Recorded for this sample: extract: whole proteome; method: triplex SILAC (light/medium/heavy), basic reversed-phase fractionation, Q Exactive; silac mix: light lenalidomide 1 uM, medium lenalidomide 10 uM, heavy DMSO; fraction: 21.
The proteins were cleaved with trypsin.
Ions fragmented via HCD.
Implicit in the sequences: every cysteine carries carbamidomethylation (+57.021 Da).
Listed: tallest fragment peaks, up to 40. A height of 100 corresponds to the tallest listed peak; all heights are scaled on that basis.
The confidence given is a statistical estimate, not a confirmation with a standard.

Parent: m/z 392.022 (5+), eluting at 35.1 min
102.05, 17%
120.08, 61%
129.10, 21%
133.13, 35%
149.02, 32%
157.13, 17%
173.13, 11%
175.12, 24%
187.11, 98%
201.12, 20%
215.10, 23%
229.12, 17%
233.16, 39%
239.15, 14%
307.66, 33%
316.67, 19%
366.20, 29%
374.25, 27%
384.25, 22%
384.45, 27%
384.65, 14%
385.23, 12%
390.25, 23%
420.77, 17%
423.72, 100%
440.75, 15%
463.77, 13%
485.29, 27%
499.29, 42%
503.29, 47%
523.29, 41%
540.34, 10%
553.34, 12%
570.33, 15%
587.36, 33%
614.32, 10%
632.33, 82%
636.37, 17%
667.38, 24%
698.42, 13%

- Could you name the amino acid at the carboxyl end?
  Arginine (R)

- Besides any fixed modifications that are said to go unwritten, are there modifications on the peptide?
  No, none to report.

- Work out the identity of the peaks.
  423.72	y7²⁺
187.11	internal DV-CO
632.33	y5
120.08	b2-NH3²⁺
503.29	y4
499.29	b9²⁺
307.66	y5-H2O²⁺
366.20	y6²⁺
374.25	y3
175.12	y1
215.10	internal DV
390.25	b7-H2O²⁺
201.12	internal LS
316.67	y5²⁺
229.12	internal VE
102.05	E immonium
570.33	b5
239.15	b2-NH3
698.42	b6
463.77	b8²⁺
173.13	internal LS-CO
614.32	y5-H2O

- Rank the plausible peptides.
  - VRLSNKVEAIDVEEAKR (0.99)